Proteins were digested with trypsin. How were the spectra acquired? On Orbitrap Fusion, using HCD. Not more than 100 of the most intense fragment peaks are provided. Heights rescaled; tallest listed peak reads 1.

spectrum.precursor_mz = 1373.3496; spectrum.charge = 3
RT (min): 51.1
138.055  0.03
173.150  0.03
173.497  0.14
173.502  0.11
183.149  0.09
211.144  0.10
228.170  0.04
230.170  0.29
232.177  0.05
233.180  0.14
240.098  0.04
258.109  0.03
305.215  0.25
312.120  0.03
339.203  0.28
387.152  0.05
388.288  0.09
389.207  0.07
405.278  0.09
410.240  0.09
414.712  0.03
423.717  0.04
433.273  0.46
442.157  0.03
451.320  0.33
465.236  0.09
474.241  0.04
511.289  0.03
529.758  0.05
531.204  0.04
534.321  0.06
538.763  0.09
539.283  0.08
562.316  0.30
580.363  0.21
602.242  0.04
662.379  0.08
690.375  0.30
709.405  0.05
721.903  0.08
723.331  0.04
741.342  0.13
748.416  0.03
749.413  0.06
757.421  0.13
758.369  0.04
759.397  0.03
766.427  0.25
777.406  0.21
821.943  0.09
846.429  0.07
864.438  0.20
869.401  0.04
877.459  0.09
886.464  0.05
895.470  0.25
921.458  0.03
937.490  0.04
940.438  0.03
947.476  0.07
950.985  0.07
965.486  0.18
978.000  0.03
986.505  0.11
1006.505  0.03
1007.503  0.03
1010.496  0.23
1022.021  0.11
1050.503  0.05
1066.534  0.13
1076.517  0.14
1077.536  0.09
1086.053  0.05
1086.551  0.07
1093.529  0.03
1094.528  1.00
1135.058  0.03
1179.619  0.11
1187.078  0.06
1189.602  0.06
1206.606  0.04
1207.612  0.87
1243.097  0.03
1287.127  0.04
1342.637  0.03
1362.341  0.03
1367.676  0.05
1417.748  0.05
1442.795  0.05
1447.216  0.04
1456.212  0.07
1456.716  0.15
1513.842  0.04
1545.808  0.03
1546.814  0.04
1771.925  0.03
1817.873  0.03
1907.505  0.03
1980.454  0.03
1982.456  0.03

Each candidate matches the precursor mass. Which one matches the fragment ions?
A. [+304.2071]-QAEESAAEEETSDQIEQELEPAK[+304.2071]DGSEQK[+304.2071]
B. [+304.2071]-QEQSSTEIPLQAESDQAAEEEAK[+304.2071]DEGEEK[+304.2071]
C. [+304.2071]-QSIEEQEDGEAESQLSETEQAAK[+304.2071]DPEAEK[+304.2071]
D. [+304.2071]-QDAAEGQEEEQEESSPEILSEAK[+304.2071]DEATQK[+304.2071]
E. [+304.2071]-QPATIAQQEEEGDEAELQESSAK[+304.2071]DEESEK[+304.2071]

Answer: B ([+304.2071]-QEQSSTEIPLQAESDQAAEEEAK[+304.2071]DEGEEK[+304.2071]). b and y ions matched in the spectrum: 2 for A, 30 for B, 3 for C, 3 for D and 3 for E.

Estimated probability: 99%
Labelled peaks: [(183.15, "internal IP-28"), (211.14, "internal IP"), (240.10, "internal EQ-18"), (258.11, "internal EQ"), (305.22, "intact tag"), (339.20, "internal PLQ"), (405.28, "a1"), (410.24, "internal PLQA"), (433.27, "b1"), (451.32, "y1"), (534.32, "a2"), (539.28, "internal PLQAE"), (562.32, "b2"), (580.36, "y2"), (662.38, "a3"), (690.38, "b3"), (709.41, "y3"), (721.90, "y7^2"), (748.42, "y4-18"), (749.41, "a4"), (757.42, "y8^2"), (759.40, "b4-18"), (766.43, "y4"), (777.41, "b4"), (821.94, "y9^2"), (846.43, "b5-18"), (864.44, "b5"), (877.46, "y5-18"), (886.46, "y10^2"), (895.47, "y5"), (937.49, "a6"), (947.48, "b6-18"), (950.99, "y11^2"), (965.49, "b6"), (978.00, "y12-17^2"), (986.51, "y12^2"), (1010.50, "y6"), (1022.02, "y13^2"), (1066.53, "a7"), (1076.52, "b7-18"), (1077.54, "y14-17^2"), (1086.05, "y14^2"), (1086.55, "y14^2 isotope"), (1094.53, "b7"), (1135.06, "y15-17^2"), (1179.62, "a8"), (1187.08, "y16^2"), (1189.60, "b8-18"), (1207.61, "b8"), (1243.10, "y17-17^2"), (1287.13, "y18^2"), (1342.64, "y19-17^2"), (1367.68, "precursor-17^3"), (1417.75, "b10"), (1442.80, "y7"), (1447.22, "y21-18^2"), (1456.21, "y21^2"), (1456.72, "y21^2 isotope"), (1513.84, "y8"), (1545.81, "b11"), (1546.81, "b11 isotope"), (1771.93, "y10")]